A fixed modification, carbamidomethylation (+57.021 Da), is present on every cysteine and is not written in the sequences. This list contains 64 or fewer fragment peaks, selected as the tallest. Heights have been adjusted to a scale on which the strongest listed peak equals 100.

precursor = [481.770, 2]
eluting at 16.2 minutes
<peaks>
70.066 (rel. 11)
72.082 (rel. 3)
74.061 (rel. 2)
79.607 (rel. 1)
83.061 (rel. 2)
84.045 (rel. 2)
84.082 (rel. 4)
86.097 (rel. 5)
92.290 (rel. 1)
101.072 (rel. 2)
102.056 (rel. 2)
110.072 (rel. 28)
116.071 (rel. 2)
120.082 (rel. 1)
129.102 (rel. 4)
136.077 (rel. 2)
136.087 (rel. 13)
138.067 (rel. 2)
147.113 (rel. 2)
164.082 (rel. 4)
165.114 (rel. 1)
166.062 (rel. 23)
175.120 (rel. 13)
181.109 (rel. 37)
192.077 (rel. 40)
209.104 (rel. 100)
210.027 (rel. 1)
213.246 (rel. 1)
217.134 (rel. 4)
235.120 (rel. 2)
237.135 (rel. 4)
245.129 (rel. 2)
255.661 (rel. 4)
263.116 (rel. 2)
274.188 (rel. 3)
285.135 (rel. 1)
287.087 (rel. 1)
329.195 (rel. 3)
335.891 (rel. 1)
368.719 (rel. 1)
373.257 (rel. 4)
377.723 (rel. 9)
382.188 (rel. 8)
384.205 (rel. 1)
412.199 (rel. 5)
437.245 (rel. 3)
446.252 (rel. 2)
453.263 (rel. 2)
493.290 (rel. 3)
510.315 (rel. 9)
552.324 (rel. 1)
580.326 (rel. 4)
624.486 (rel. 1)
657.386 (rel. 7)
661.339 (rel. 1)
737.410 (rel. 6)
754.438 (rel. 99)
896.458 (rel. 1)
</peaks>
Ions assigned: 175.120 -> y1 +R, 274.188 -> y2 +V, 373.257 -> y3 +V, 510.315 -> y4 +H, 255.661 -> y4 2+, 657.386 -> y5 +F, 329.195 -> y5 2+, 754.438 -> y6 +P, 377.723 -> y6 2+, 446.252 -> y7 2+ +H, 209.104 -> b2 +AH, 493.290 -> y4-NH3, 737.410 -> y6-NH3, 181.109 -> a2, 217.134 -> PF-CO internal, 235.120 -> HP internal, 237.135 -> HV internal, 245.129 -> PF internal, 285.135 -> FH internal, 382.188 -> HPF internal, 384.205 -> FHV internal, 580.326 -> PFHVV internal, 70.066 -> immonium P, 72.082 -> immonium V, 110.072 -> immonium H, 120.082 -> immonium F
Sequence: AHPFHVVR - confident, 99%
Formula: C45H67N15O9
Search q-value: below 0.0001
Source protein: Uncharacterized protein (FUG_LOCUS35048, A0A2H3FK89)
Species: Gibberella zeae
Order not fixed by the main ion series: none

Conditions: The biological material was derived from Fusarium graminearum. Experimental condition: extract: stress granule-enriched fraction. Enzyme used for proteolysis: trypsin. Spectrometer: Q Exactive.